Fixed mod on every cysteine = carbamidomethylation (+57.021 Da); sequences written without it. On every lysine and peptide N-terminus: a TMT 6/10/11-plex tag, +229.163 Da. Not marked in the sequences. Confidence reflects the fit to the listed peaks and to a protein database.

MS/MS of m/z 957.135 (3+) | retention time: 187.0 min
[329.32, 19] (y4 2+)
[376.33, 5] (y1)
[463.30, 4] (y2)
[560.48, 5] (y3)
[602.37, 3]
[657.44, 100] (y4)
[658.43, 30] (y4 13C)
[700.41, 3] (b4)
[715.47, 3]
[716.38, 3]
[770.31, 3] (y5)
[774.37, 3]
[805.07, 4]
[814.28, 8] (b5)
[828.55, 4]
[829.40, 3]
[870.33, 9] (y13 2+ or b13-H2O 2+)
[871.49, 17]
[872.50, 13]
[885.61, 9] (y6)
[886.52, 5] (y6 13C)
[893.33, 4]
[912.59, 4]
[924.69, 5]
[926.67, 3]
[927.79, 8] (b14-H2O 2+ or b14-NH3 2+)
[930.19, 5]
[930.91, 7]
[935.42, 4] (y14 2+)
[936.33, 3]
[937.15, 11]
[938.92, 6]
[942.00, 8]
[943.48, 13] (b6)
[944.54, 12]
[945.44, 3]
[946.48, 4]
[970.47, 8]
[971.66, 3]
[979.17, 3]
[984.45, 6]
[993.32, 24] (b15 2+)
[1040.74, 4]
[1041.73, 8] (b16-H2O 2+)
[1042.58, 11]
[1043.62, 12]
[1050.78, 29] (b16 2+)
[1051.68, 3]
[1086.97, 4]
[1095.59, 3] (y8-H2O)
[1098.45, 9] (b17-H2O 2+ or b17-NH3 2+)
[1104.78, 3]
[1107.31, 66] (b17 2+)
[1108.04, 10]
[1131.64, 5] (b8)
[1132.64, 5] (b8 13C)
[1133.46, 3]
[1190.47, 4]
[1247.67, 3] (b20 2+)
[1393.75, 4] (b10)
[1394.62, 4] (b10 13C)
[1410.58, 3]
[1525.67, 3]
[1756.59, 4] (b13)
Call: IEDLNEGMDFDTM(ox)DIDLPPSK
How sure: good, 95%
Intensity explained: 65%; Bond coverage: 13 of 20; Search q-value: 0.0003; Protein match: Cohesin subunit SA-2 (STAG2, Q8N3U4); Protein's organism: Homo sapiens

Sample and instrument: Taxonomy: Homo sapiens. Sample conditions: run type: fraction series; strain: Jurkat; material: cells; health: T-cell acute lymphoblastic leukemia cell line; time: 4 hours; tmt channels: vehicle (DMSO) x3, ALV1 1 µM, ALV2 1 µM; fraction: 7. The proteins underwent trypsin digestion. Acquisition: CID on Orbitrap Fusion Lumos. The fragment scans are low resolution (about ±0.5 m/z).